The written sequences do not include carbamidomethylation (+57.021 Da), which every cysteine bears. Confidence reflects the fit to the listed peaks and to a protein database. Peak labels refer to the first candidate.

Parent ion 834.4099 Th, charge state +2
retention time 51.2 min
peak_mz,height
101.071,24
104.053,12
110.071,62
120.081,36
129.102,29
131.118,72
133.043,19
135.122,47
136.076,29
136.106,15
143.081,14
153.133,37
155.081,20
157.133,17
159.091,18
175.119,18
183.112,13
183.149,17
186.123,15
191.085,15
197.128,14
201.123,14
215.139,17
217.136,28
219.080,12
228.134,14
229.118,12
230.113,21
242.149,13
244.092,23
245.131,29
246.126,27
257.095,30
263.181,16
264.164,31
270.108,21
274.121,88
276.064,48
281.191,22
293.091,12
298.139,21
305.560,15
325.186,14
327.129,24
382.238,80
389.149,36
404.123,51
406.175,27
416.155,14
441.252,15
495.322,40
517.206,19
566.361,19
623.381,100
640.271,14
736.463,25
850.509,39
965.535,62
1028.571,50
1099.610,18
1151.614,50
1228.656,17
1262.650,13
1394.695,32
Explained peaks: 101.071 [imm. Q] | 133.043 [imm. C(cam)] | 135.122 [y1-H2O] | 136.106 [y1-NH3] | 153.133 [y1] | 159.091 [imm. W] | 197.128 [LT-H2O internal] | 215.139 [LT internal] | 228.134 [NL internal] | 230.113 [TQ internal] | 242.149 [LGA internal] | 244.092 [DQ internal] | 246.126 [a2] | 263.181 [y2-H2O] | 264.164 [y2-NH3] | 274.121 [b2] | 276.064 [CD internal] | 281.191 [y2] | 382.238 [y3] | 389.149 [b3] | 404.123 [CDQ internal] | 416.155 [WDN internal] | 495.322 [y4] | 517.206 [b4] | 566.361 [y5] | 623.381 [y6] | 736.463 [y7] | 850.509 [y8] | 965.535 [y9] | 1151.614 [y10] | 1262.650 [y11-NH3] | 1394.695 [y12]
Putative peptide: ICDQWDNLGALTQK(+6)
Estimated confidence: 0.99
Other candidates: n/a
Formula: C65[13C]6H112N20O24S
Precursor mass error: -1.7 ppm
Matched intensity: 59%
Bonds covered: 12 of 13
Precursor neutral mass: 1666.805 Da
Order taken from the database: I1-C2

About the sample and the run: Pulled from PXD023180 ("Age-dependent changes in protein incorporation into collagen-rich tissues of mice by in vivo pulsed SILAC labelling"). The sample was obtained from Mus musculus. Sample details: treatment: pulsed SILAC heavy lysine diet. Protease used: trypsin. Fragmentation used: HCD.